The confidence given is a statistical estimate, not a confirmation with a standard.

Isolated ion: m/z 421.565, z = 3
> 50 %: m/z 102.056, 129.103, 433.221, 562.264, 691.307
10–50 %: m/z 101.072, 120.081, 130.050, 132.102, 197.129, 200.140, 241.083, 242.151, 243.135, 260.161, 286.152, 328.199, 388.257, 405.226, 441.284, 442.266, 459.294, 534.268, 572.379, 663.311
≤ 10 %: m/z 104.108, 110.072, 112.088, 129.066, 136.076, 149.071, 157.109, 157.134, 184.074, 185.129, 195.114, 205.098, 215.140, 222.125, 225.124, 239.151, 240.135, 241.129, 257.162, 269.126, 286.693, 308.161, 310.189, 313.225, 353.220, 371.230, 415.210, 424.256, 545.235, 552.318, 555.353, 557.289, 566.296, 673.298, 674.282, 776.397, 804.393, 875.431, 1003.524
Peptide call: REFEELAKQL
Posterior probability: 99%
Modifications: none; Elemental formula: C56H91N15O18; Theoretical neutral mass: 1261.6667 Da; Explained intensity: 77%; Bond coverage: 8 of 9; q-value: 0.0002; Taxon: Homo sapiens; Order taken from the database: R1-E2
Assigned peaks:
132.102  y1 +L
260.161  y2 +Q
388.257  y3 +K
459.294  y4 +A
572.379  y5 +L
286.693  y5^2
286.152  b2 +RE
433.221  b3 +F
562.264  b4 +E
691.307  b5 +E
804.393  b6 +L
875.431  b7 +A
1003.524  b8 +K
566.296  b9^2 +Q
242.151  y2-H2O
243.135  y2-NH3
371.230  y3-NH3
441.284  y4-H2O
442.266  y4-NH3
555.353  y5-NH3
269.126  b2-NH3
415.210  b3-H2O
545.235  b4-NH3
673.298  b5-H2O
674.282  b5-NH3
557.289  b9-H2O^2
405.226  a3
534.268  a4
663.311  a5
776.397  a6
157.134  int. LA-CO
185.129  int. LA
200.140  int. AK
257.162  int. KQ
313.225  int. LAK
328.199  int. AKQ
101.072  Q immonium
102.056  E immonium
112.088  R-NH3 immonium
120.081  F immonium

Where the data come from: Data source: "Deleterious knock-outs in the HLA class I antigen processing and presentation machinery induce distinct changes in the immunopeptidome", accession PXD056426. Source species: Homo sapiens. Recorded for this sample: strain: HAP1; material: cultured cells; extract: HLA class I immunopeptides (W6/32 immunoprecipitation). Sample preparation did not include digestion with a protease. Setup: Q Exactive HF, HCD.